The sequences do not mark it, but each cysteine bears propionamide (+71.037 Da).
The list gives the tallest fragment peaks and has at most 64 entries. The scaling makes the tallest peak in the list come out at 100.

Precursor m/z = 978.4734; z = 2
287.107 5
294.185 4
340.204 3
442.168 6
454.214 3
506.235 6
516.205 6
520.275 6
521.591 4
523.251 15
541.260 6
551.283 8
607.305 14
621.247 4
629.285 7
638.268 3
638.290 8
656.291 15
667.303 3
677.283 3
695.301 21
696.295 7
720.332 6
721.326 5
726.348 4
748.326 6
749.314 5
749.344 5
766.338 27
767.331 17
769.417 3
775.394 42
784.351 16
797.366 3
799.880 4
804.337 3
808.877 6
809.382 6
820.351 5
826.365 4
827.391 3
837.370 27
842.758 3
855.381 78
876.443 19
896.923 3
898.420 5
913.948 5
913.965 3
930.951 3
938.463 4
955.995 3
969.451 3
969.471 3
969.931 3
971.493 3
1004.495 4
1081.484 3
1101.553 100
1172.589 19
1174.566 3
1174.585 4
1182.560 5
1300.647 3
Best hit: EPLSNDGAAPGATPASGSAASK [99%]
PTMs: none
Calculated monoisotopic mass: 1954.9232 Da
Bond coverage: 11 of 21
Source protein: Vacuolar protein sorting-associated protein 11 homolog (VPS11, Q9H270)
Protein's organism: Homo sapiens
Neutral mass: 1954.932 Da
Order not fixed by the main ion series: P2-L3, S4-N5, G7-A8, G11-A12, P14-A15, G17-K22
Annotation: y6 at 520.275 | b5-H2O at 523.251 | b5 at 541.260 | y13^2 at 551.283 | y7 at 607.305 | b6 at 656.291 | b7-H2O at 695.301 | b8-H2O at 766.338 | y9 at 775.394 | b8 at 784.351 | y19-H2O^2 at 799.880 | y19^2 at 808.877 | y19^2 isotope at 809.382 | a9 at 827.391 | b9-H2O at 837.370 | b9 at 855.381 | y10 at 876.443 | y21^2 at 913.948 | precursor-H2O^2 at 969.471 | y12 at 1004.495 | y13 at 1101.553 | y14 at 1172.589 | y16 at 1300.647

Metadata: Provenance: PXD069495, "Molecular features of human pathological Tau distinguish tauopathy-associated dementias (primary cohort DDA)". Sample species: Homo sapiens. Sample details: material: cerebral cortex; clinical group: Alzheimer disease; extract: sarkosyl-insoluble fraction. The protease used was trypsin. For these measurements the instrument was timsTOF Pro.